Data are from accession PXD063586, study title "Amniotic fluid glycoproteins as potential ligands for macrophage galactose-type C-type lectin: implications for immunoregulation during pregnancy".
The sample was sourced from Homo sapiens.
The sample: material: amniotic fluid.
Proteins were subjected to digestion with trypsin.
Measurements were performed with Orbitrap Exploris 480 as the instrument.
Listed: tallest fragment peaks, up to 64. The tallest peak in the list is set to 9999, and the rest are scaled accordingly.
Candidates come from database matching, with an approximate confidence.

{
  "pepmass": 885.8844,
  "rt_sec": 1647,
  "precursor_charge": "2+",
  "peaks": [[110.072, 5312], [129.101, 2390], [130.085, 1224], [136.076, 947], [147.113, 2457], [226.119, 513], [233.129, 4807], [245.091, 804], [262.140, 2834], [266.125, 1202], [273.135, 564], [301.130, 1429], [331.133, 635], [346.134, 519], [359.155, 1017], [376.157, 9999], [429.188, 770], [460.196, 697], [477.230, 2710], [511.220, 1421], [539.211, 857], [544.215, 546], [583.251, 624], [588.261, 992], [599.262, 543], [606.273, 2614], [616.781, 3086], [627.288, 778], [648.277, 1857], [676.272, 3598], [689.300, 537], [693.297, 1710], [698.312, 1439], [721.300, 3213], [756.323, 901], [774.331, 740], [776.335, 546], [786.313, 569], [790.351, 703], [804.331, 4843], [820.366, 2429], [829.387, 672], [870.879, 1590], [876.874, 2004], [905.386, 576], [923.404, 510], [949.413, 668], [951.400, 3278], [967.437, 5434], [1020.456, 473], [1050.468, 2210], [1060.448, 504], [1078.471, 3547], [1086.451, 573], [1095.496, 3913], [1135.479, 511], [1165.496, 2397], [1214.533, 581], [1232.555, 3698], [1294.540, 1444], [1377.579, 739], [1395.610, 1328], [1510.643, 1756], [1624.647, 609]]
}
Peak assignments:
imm H	110.072
y1-H2O	129.101
y1-NH3	130.085
imm Y	136.076
y1	147.113
a2	233.129
y2	262.140
int. HQ	266.125
int. YH-CO	273.135
int. YH	301.130
y3-NH3	359.155
int. YHQ	429.188
y4	477.230
a4	511.220
b4	539.211
int. DYHQ	544.215
b9^2+	583.251
y5-H2O	588.261
y5	606.273
y10^2+	616.781
a5	648.277
b5	676.272
y11^2+	698.312
y6	721.300
a6	776.335
b6	804.331
y7	820.366
prec-H2O^2+	876.874
a7	923.404
b7	951.400
y8	967.437
b8	1050.468
y9-NH3	1078.471
y9	1095.496
b9	1165.496
y10-H2O	1214.533
y10	1232.555
b10	1294.540
b11-H2O	1377.579
y12	1510.643
b13	1624.647
Proposed peptides: {"(+26.02)-SFDYHQFVDETNDK": "90%"}
Precursor mass error: +0.5 ppm
Bond coverage: 11 of 13
Protein: Apolipoprotein B-100 (APOB, P04114)
Position in protein: 2429-2442
Species: Homo sapiens
Observed mass: 1769.754 Da